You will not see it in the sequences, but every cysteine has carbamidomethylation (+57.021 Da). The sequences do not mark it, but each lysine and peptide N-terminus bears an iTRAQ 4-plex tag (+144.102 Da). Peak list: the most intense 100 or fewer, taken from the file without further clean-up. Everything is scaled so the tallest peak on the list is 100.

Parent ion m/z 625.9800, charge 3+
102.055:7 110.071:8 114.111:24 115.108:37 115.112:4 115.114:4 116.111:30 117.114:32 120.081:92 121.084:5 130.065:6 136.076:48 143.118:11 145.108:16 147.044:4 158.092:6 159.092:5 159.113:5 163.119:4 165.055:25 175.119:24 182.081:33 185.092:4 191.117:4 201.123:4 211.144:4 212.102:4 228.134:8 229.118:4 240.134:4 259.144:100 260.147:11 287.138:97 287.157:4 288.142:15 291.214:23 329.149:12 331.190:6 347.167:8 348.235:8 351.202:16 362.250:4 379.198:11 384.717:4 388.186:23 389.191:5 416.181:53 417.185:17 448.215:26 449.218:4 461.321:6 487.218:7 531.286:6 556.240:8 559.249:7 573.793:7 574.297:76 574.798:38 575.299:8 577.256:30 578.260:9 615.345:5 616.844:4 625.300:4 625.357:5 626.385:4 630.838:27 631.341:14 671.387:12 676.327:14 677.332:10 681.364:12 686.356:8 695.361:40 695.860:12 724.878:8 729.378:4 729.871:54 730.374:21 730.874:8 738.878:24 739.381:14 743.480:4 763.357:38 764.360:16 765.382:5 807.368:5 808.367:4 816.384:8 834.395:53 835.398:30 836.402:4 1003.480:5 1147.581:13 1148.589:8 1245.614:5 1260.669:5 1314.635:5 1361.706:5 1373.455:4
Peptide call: ASLDRPFTDLESAFY, secure, 99%
Molecular formula: C83[13C]3H126N19[15N]O27 | Calculated mass: 1874.9172 Da | Matched intensity: 45% | Bond coverage: 7 of 14 | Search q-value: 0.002 | Measured neutral mass: 1874.918 Da | Cleavage: one end was not made by the enzyme | Residues the ladder does not order: A1-D4, R5-D9
Peak annotations:
102.055 immonium E
114.111 reporter
115.108 reporter
115.112 reporter
115.114 reporter
116.111 reporter
117.114 reporter
120.081 immonium F
121.084 immonium F 13C
136.076 immonium Y
145.108 tag ion
182.081 y1
329.149 y2
487.218 y4
531.286 b4
574.297 b9++
574.798 b9++ 13C
575.299 b9++ 13C2
630.838 b10++
631.341 b10++ 13C
686.356 b11-H2O++
695.361 b11++
695.860 b11++ 13C
729.871 b12-H2O++
730.374 b12-H2O++ 13C
730.874 b12-H2O++ 13C2
738.878 b12++
739.381 b12++ 13C
765.382 b13-H2O++
1147.581 b9
1148.589 b9 13C
1260.669 b10

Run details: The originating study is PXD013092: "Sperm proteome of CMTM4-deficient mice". Source organism: Mus musculus. The sample: material: sperm; itraq mix: Cmtm4 knockout and wild type. Digestion protease: trypsin. Data were collected on Q Exactive.